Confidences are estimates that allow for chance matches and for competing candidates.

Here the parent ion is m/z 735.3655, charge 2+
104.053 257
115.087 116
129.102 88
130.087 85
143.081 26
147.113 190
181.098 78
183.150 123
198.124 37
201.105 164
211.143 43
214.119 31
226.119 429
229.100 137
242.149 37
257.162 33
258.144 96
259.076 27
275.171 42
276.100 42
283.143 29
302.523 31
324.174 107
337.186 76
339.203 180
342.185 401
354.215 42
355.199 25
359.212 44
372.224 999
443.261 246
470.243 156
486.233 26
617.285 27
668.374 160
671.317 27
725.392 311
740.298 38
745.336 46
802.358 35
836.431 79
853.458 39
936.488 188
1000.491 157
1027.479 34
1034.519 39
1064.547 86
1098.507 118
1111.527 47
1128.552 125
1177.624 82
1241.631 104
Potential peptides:
- MPLQM[+15.9949]QGPQAPQK	98%
Mods: oxidation on M5; Share of listed intensity explained: 89%; Bond coverage: 10 of 12; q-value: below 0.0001; Neutral mass: 1468.716 Da; Order not shown by the fragments: M1-P2, P8-Q9
What each peak is:
- imm. M, 104.053
- y1-18, 129.102
- y1-17, 130.087
- y1, 147.113
- int(PL-28), 183.150
- int(PQ-28), 198.124
- a2, 201.105
- int(PL), 211.143
- int(PQ), 226.119
- b2, 229.100
- int(LQ), 242.149
- y2-18, 257.162
- y2-17, 258.144
- y2, 275.171
- int(QM[+15.9949]), 276.100
- b3-18, 324.174
- int(PLQ), 339.203
- b3, 342.185
- y3-18, 354.215
- y3-17, 355.199
- y3, 372.224
- y4, 443.261
- b4, 470.243
- y6, 668.374
- int(PLQM[+15.9949]QG), 671.317
- y7, 725.392
- b6, 745.336
- b7, 802.358
- y8-17, 836.431
- y8, 853.458
- y9-64, 936.488
- y9, 1000.491
- b9, 1027.479
- y10-64, 1064.547
- b10, 1098.507
- y10-17, 1111.527
- y10, 1128.552
- y11, 1241.631

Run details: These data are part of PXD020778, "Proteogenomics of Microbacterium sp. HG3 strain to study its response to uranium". Taxonomy: Microbacterium sp. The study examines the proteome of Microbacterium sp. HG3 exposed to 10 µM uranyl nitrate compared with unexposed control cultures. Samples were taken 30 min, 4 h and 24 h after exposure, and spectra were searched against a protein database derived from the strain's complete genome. Sample conditions: strain: HG3. The proteins underwent trypsin digestion. The experiment used Q Exactive HF as its mass spectrometer.